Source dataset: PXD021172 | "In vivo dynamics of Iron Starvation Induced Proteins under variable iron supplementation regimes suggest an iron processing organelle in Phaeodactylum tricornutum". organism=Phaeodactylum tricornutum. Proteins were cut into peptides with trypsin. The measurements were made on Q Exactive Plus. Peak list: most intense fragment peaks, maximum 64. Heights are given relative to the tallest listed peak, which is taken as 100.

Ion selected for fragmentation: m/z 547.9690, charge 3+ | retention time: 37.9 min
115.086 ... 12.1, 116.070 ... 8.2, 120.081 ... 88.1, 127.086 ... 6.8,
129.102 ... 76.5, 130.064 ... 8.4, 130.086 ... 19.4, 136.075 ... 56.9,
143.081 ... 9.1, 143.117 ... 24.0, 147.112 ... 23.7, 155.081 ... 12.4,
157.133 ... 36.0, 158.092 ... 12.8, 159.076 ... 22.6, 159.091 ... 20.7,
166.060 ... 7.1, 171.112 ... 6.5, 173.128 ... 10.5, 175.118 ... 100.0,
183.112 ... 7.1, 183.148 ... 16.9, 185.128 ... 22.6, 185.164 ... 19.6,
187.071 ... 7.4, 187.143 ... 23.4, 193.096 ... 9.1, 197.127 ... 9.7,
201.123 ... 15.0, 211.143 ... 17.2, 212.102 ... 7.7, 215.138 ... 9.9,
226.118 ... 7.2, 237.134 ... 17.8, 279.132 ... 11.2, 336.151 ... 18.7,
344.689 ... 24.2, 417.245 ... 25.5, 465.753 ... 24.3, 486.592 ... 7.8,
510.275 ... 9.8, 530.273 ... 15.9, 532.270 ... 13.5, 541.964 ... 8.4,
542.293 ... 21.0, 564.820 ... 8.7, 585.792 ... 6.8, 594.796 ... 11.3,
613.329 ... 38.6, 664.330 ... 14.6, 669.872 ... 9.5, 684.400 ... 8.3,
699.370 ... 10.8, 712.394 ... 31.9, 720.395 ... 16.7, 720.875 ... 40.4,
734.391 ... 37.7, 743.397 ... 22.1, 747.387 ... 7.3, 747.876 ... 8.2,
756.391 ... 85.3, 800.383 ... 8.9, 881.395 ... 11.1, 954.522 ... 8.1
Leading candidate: IAIREEIERDIER - 99%
Mods: none; Formula: C69H120N22O24; Calculated monoisotopic mass: 1640.8846 Da; Intensity explained: 47%; Bonds covered: 10 of 12; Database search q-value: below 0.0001; Taxon: Phaeodactylum tricornutum; Order not shown by the fragments: I3-R4, I7-E8
Ions assigned:
y1: 175.118
y12-NH3 2+: 756.391
y11-NH3 2+: 720.875
b10 2+: 613.329
b12 2+: 734.391
a2: 157.133
b6: 712.394
y3: 417.245
y7 2+: 465.753
y5 2+: 344.689
b2: 185.128
precursor-NH3 3+: 542.293
y8 2+: 530.273
y10-NH3 2+: 664.330
y4: 532.270
y1-NH3: 158.092
y9 2+: 594.796
y12 3+: 510.275
b11 2+: 669.872
y6-NH3: 800.383
precursor-H2O 3+: 541.964
a6: 684.400
b8: 954.522
y11 3+: 486.592
y9-H2O 2+: 585.792